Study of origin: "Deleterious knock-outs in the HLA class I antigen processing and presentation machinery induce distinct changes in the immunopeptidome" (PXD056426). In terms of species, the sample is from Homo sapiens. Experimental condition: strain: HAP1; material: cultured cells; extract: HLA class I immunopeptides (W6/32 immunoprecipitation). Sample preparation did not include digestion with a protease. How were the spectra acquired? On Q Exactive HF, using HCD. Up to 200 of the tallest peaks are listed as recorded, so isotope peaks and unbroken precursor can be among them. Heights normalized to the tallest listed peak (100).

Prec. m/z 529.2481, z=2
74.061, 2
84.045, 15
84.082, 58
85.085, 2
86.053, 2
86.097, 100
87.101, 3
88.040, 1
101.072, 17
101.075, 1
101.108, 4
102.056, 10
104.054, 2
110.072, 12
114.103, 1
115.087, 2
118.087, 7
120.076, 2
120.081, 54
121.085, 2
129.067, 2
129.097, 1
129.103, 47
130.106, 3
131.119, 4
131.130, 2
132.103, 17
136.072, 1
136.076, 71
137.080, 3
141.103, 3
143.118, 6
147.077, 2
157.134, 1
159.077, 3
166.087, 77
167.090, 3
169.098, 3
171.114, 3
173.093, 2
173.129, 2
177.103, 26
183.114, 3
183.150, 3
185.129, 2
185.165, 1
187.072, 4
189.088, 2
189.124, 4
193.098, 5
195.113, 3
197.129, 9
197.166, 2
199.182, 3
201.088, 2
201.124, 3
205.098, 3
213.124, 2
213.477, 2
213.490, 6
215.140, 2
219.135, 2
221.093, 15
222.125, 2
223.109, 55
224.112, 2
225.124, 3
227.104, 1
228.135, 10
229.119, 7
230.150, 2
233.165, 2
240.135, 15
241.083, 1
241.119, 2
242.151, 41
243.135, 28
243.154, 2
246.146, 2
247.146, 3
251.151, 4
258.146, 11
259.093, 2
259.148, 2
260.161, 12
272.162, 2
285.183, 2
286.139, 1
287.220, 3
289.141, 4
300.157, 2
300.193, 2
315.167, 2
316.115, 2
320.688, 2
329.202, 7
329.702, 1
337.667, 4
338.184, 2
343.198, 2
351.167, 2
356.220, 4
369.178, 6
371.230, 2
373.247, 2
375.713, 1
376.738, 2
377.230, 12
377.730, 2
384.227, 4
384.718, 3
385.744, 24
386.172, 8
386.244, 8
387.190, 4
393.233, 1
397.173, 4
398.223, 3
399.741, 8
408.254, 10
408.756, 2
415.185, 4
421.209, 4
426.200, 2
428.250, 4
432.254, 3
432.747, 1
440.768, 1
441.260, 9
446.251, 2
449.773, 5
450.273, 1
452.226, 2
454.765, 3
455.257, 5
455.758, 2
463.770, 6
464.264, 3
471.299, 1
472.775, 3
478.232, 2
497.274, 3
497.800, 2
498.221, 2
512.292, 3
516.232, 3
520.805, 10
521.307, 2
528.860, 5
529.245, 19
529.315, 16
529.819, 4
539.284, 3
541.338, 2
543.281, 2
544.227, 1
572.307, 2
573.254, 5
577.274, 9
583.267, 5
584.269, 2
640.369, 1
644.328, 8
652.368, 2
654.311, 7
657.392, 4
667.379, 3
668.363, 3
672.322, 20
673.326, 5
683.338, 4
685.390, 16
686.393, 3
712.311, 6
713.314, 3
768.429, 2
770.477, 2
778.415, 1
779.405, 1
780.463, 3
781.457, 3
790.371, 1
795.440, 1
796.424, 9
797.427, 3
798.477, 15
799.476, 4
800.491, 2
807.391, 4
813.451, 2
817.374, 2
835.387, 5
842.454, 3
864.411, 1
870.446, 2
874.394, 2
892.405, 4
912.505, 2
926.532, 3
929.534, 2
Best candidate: KEEEGVYGF
Probability: 0.99
Other possibilities: nothing close
Molecular formula: C48H68N10O17 | Monoisotopic mass: 1056.4764 Da | Precursor mass error: +5.0 ppm | Backbone bonds with an ion: 7 of 8 | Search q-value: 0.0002 | Organism: Homo sapiens | Precursor neutral mass: 1056.482 Da
Fragment ions:
y_1 +F	166.087
y_2 +G	223.109
y_3 +Y	386.172
b_2 +KE	258.146
b_3 +E	387.190
b_4 +E	516.232
b_5 +G	573.254
b_6 +V	672.322
b_7 +Y	835.387
b_8 +G	892.405
y_2-H2O	205.098
b_2-H2O	240.135
b_2-NH3	241.119
b_3-H2O	369.178
b_4-H2O	498.221
b_6-H2O	654.311
b_7-H2O	817.374
b_8-H2O	874.394
a_1	101.108
a_2	230.150
a_6	644.328
a_7	807.391
a_8	864.411
parent++	529.245
internal-EGV	286.139
internal-EEG	316.115
internal-EEGV	415.185
imm(E-H2O)	84.045
imm(K-NH3)	84.082
imm(E)	102.056
imm(F)	120.081
imm(Y)	136.076
imm(K-NH3) isotope	85.085
imm(F) isotope	121.085
imm(Y) isotope	137.080
y_1 isotope	167.090
y_2 isotope	224.112
b_2 isotope	259.148
b_6 isotope	673.326